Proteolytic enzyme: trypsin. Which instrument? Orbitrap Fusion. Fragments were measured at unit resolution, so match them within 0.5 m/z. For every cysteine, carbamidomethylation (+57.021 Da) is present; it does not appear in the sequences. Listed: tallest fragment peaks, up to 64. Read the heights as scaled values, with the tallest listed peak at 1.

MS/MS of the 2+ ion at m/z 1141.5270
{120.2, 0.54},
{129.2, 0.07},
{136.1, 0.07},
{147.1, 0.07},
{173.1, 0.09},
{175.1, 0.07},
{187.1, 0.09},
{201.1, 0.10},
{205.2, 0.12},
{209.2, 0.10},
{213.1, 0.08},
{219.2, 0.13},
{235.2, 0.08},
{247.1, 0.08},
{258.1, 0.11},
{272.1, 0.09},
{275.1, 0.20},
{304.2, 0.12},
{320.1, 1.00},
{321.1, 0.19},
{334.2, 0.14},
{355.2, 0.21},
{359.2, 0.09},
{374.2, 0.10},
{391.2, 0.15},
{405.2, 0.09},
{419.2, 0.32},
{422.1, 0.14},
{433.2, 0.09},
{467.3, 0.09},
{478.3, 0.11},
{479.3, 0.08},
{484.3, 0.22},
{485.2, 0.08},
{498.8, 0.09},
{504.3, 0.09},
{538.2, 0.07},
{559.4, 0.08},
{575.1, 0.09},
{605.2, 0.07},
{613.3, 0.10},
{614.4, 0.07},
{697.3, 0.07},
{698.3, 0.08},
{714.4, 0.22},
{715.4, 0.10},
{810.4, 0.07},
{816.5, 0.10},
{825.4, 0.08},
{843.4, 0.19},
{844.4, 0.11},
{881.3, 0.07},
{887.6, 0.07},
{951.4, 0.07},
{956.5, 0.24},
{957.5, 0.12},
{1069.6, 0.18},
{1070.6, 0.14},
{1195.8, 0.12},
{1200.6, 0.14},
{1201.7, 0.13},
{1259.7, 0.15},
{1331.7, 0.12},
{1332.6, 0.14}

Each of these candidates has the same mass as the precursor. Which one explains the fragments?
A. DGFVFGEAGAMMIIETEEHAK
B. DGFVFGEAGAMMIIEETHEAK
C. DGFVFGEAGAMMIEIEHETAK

Candidate A, DGFVFGEAGAMMIIETEEHAK. Matched b and y fragment ions: 14 for A, 12 for B and 10 for C.

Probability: 0.99
Fragment matches: 120.2 [Imm-F], 129.2 [y1-H2O], 147.1 [y1], 173.1 [b2], 201.1 [y2-NH3], 320.1 [b3], 355.2 [y3], 391.2 [a4], 419.2 [b4], 467.3 [y4-NH3], 484.3 [y4], 485.2 [y4 isotope], 538.2 [a5], 605.2 [b6-H2O], 613.3 [y5], 697.3 [y6-NH3], 714.4 [y6], 715.4 [y6 isotope], 825.4 [y7-H2O], 843.4 [y7], 844.4 [y7 isotope], 951.4 [b10], 956.5 [y8], 957.5 [y8 isotope], 1069.6 [y9], 1070.6 [y9 isotope], 1200.6 [y10], 1201.7 [y10 isotope], 1331.7 [y11]